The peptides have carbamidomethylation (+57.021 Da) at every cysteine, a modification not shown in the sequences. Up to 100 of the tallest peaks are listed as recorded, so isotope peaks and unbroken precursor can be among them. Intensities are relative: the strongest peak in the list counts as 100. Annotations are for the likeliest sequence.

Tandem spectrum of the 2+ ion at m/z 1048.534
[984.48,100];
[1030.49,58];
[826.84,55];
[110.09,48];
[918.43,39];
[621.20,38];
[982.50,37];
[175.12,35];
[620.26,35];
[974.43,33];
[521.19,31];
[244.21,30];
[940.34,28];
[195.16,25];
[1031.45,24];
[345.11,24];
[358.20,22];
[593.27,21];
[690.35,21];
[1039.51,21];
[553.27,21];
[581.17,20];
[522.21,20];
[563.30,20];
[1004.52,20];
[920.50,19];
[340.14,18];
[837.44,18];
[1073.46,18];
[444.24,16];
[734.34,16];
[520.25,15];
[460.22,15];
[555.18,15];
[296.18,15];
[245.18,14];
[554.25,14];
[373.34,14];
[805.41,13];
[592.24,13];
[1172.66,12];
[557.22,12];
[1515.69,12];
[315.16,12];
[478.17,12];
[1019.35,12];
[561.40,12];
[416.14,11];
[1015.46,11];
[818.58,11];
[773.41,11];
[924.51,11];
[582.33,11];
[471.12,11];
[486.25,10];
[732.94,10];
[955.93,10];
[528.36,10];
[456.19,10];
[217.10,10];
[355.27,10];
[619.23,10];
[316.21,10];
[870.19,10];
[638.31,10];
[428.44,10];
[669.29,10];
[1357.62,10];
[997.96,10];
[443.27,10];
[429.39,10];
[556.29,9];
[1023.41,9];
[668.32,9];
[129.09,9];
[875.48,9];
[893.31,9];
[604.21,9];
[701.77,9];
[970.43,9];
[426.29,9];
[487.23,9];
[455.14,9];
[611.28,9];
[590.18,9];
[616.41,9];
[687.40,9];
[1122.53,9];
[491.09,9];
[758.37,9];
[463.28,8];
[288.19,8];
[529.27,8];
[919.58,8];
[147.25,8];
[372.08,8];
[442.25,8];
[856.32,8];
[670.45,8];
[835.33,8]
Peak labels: 110.09: imm. H; 175.12: y1+; 217.10: b2+; 288.19: y2+ or b3+; 345.11: b4+; 416.14: a5+; 442.25: y4-H2O+; 443.27: y4-NH3+; 444.24: b5+; 460.22: y4+; 553.27: a6+; 561.40: y5+; 563.30: b6-H2O+; 581.17: b6+; 620.26: b7-H2O+; 638.31: b7+; 690.35: y6+; 758.37: y14++; 826.84: y15++; 837.44: y7+; 924.51: b10+; 974.43: y8+; 997.96: y19++; 1023.41: b11+; 1039.51: p-H2O++; 1073.46: y9+; 1122.53: b12+; 1172.66: y10+; 1357.62: y12+; 1515.69: y14+
Suggested sequence: TDAGVHGTGQVVHFETTALR
Est. probability: 0.99
Modifications: none | Formula: C90H142N28O30 | Intensity explained: 34% | Bonds covered: 15 of 19 | Order taken from the database: A3-G4, G9-Q10, T17-L19

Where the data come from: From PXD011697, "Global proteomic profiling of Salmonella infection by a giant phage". Sampled organism(s): Salmonella phage SPN3US. Sample conditions: material: cells; medium: M9CA medium with glucose. The proteins had been digested by trypsin. Note that the instrument was Orbitrap Fusion Lumos. Fragments were measured at unit resolution, so match them within 0.5 m/z.